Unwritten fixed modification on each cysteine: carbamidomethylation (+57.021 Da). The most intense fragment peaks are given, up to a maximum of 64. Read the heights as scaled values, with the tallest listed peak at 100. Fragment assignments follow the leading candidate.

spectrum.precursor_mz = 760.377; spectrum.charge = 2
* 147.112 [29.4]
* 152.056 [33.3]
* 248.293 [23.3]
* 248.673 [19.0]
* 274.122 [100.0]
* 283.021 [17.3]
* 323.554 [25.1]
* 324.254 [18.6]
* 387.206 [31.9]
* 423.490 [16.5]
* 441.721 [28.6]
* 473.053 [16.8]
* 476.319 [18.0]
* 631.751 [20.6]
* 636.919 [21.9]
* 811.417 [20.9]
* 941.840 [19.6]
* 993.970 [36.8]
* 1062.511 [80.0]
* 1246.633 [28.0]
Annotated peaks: 147.112 = y1 | 274.122 = b2 | 387.206 = b3 | 1062.511 = y9 | 1246.633 = y11
Proposed peptide: ICIAPNDFLDDVK 90%
Elemental formula: C67H106N16O22S | Calculated mass: 1518.7388 Da | Share of listed intensity explained: 44% | Backbone bonds with an ion: 4 of 12 | Neutral mass: 1518.739 Da | Order taken from the database: I1-C2, P5-V12

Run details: This sample is of Caenorhabditis elegans origin. Protein cleavage by trypsin. Acquisition was done on Q Exactive. Note that fragments of known charge are reported as if singly charged.